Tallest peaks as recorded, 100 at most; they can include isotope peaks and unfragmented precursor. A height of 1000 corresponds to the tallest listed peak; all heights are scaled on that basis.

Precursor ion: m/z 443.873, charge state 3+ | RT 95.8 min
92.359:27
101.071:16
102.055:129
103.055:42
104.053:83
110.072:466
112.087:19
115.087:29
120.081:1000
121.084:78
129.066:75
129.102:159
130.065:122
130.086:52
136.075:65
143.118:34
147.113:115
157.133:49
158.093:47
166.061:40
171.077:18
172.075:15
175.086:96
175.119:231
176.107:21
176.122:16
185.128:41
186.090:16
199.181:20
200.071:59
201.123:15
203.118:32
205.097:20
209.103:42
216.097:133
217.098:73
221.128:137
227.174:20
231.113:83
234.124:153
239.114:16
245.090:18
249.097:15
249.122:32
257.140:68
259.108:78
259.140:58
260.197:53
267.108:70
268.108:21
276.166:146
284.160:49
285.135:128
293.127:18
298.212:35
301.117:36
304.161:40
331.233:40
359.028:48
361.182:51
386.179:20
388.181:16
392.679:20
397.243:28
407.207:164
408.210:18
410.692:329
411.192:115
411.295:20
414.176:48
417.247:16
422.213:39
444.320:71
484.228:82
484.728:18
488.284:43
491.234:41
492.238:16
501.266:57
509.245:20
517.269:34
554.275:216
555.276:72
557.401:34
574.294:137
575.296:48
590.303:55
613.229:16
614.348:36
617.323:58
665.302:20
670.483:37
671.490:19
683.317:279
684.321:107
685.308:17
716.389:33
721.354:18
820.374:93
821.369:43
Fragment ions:
- 175.119: y1
- 276.166: y2
- 407.207: y3
- 554.275: y4
- 683.317: y5
- 820.374: y6
- 410.692: y6²⁺
- 484.228: y7²⁺
- 158.093: y1-NH3
- 259.140: y2-NH3
- 665.302: y5-H2O
- 245.090: b2-NH3
- 234.124: a2
- 221.128: internal FT-CO
- 231.113: internal FT-H2O
- 239.114: internal HE-CO
- 249.097: internal HE-H2O
- 249.122: internal FT
- 257.140: internal FH-CO
- 267.108: internal HE
- 285.135: internal FH
- 386.179: internal TFH
- 414.176: internal FHE
- 102.055: imm. E
- 104.053: imm. M
- 110.072: imm. H
- 112.087: imm. R-NH3
- 120.081: imm. F
- 121.084: imm. F 13C
- 176.122: y1 13C
- 408.210: y3 13C
- 411.192: y6²⁺ 13C
- 484.728: y7²⁺ 13C
- 555.276: y4 13C
- 684.321: y5 13C
Rank 1: NFTFHEFMTR [firm]
PTMs: none
Theoretical neutral mass: 1328.5972 Da
Intensity explained: 61%
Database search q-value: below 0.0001
Protein's organism: Glycine max

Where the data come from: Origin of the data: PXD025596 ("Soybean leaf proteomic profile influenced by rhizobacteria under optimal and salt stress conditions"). The origin of the sample is Glycine max. Recorded for this sample: material: leaf; setting: growth chamber, vermiculite; time: 28 days after planting. Enzyme used for proteolysis: trypsin. Data were collected on Q Exactive HF.